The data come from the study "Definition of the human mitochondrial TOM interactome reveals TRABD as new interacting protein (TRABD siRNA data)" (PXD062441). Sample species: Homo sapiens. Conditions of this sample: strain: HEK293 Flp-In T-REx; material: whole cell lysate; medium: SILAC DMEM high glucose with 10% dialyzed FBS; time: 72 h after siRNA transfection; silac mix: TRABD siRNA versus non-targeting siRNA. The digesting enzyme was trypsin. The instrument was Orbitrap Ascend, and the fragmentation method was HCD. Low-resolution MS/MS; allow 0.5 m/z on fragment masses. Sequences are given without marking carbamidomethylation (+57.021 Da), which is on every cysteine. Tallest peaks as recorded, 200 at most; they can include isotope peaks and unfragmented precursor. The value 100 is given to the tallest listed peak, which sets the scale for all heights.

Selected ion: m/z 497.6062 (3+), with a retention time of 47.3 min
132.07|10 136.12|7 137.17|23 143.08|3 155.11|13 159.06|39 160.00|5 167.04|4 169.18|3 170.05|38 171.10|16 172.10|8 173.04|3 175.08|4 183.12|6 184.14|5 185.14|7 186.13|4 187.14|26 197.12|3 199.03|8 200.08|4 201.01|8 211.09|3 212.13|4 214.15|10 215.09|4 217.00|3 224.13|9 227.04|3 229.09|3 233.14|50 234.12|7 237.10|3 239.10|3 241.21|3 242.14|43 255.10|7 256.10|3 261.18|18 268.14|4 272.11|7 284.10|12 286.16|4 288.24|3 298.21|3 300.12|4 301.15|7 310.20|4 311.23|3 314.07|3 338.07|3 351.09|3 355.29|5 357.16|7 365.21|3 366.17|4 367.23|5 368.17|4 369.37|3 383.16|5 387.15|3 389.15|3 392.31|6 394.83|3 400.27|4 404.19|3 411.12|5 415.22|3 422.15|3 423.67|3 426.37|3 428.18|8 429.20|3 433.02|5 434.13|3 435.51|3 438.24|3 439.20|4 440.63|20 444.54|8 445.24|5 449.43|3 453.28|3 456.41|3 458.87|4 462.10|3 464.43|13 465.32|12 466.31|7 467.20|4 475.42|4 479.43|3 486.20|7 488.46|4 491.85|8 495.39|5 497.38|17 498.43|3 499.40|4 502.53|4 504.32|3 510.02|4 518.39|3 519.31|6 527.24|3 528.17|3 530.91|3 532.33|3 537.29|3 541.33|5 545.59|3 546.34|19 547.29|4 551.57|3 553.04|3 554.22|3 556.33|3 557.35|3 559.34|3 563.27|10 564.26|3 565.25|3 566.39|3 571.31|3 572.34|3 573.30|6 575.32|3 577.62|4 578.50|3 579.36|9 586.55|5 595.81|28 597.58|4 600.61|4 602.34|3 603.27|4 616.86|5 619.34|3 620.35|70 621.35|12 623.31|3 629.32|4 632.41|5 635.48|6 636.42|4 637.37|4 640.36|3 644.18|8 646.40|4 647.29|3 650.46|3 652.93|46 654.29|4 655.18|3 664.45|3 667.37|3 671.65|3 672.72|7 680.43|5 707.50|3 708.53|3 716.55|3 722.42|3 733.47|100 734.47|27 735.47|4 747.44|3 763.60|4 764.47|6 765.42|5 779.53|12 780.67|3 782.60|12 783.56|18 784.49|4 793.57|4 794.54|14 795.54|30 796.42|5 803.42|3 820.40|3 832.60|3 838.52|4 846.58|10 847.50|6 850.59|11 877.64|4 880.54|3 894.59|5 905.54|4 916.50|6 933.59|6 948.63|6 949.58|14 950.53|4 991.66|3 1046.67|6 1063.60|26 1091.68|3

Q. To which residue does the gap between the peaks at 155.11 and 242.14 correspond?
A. Taking the difference yields 87.03, in agreement with serine (S), residue mass 87.03.

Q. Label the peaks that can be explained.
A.
y1-H2O: 137.17
y1: 155.11
W immonium: 159.06
y2-H2O: 224.13
y2: 242.14
b2-NH3: 284.10
b2: 301.15
y3: 357.16
b3: 400.27
y4: 428.18
y5: 541.33
y10++: 546.34
y11++: 595.81
y12++: 652.93
y8: 838.52
b9: 1063.60
y10: 1091.68

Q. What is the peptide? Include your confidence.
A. WNVSR[+10.0083]PSLLADSK[+8.0142] (prob. 99%)

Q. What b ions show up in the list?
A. b2, b3 and b9.

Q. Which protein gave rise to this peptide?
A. Pre-mRNA-processing-splicing factor 8 (PRPF8, Q6P2Q9), residues 1637 to 1649.

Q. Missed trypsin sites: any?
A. It has none.

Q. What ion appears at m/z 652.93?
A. That's y12++ at m/z 652.93, in other words the last 12 residues (NVSRPSLLADSK), charge 2+.